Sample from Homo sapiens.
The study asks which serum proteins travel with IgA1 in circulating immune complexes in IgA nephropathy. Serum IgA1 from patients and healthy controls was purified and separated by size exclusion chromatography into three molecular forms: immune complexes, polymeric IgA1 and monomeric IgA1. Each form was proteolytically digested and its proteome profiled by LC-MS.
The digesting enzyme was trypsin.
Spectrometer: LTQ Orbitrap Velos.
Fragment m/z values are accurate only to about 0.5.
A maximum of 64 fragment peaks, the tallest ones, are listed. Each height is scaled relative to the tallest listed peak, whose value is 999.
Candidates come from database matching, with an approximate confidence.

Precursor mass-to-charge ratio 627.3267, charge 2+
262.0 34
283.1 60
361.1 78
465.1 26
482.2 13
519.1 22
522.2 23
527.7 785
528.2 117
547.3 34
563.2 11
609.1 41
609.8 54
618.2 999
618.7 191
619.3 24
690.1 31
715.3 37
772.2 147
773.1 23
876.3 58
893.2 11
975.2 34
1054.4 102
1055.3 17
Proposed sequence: AQELPAPTPSSR (confidence 40%); or something unlisted (confidence 60%)
Assigned peaks:
y2: 262.0
y5: 547.3
y7: 715.3
y10: 1054.4
y10^2+: 527.7
b5-NH3: 522.2
b7-NH3: 690.1
b10-NH3: 975.2
p-H2O^2+: 618.2
y10 isotope: 1055.3